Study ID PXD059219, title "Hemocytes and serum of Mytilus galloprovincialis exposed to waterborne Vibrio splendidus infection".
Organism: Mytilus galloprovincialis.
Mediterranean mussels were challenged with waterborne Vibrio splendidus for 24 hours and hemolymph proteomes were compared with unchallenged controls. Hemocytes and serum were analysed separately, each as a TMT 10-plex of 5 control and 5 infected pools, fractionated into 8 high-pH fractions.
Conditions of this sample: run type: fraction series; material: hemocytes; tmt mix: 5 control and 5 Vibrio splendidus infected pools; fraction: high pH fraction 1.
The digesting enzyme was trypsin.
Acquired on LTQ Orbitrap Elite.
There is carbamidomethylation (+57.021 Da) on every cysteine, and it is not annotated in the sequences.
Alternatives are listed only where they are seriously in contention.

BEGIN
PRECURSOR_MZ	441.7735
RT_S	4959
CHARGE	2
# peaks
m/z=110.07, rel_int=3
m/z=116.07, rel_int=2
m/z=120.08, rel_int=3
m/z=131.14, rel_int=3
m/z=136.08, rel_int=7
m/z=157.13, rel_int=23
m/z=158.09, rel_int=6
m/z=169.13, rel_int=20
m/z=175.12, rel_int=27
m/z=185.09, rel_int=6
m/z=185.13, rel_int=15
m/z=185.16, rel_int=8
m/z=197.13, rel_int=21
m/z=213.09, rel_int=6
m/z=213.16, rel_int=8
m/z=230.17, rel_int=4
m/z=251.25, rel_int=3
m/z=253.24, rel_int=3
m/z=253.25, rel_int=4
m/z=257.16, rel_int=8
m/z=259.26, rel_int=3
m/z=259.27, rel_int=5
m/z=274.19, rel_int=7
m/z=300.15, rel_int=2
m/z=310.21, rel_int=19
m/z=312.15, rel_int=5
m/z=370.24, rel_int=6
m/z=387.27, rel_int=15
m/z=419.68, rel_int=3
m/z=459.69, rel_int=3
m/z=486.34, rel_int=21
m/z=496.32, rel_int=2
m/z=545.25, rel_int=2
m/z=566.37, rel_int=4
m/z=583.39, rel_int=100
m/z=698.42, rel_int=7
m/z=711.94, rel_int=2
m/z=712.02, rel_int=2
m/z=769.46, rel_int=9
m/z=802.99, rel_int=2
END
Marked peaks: 157.13 (a2), 158.09 (y1-NH3), 169.13 (internal PV-CO), 175.12 (y1), 185.09 (internal DP-CO), 185.13 (b2), 185.16 (internal VL-CO), 197.13 (internal PV), 213.09 (internal DP), 213.16 (internal VL), 257.16 (y2-NH3), 274.19 (y2), 300.15 (b3), 310.21 (internal PVL), 312.15 (internal DPV), 370.24 (y3-NH3), 387.27 (y3), 486.34 (y4), 566.37 (y5-NH3), 583.39 (y5), 698.42 (y6), 769.46 (y7)
Interpretation: LADPVLVR
P(correct): 99%
PTMs: none | Calculated mass: 881.5335 Da | Precursor error: -1.1 ppm | Share of listed intensity explained: 86% | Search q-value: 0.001 | Source protein: Protein kinase C and casein kinase substrate in neurons protein (MGAL_10B024475, A0A8B6CA66) | Measured neutral mass: 881.532 Da | Order not shown by the fragments: none